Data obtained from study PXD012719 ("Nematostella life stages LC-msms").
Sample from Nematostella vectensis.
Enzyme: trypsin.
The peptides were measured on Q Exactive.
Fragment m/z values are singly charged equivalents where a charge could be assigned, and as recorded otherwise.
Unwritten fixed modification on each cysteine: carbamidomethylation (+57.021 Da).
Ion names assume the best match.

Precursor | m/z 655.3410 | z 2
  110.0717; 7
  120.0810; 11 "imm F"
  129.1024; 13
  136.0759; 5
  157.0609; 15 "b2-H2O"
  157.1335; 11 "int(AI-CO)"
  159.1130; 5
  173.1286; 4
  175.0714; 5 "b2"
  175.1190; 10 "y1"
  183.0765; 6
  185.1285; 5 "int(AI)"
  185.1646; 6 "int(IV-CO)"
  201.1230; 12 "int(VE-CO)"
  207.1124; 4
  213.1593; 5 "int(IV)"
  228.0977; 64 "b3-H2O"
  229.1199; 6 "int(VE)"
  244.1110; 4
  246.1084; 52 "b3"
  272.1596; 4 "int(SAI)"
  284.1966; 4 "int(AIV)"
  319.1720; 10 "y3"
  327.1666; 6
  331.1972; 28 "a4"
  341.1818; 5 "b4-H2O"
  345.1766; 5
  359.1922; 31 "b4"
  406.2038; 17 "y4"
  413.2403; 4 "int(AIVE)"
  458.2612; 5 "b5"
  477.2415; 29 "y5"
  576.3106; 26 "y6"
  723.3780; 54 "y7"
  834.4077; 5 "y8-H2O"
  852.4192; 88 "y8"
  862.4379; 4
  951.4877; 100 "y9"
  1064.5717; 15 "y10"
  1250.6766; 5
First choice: SSAIVEFVASGSR
Conf.: high, 99%
PTMs: none
Monoisotopic mass: 1308.6674 Da
Mass error: +0.1 ppm
Intensity explained: 90%
Bond coverage: 10 of 12
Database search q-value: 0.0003
Residues whose order the peaks leave open: G11-S12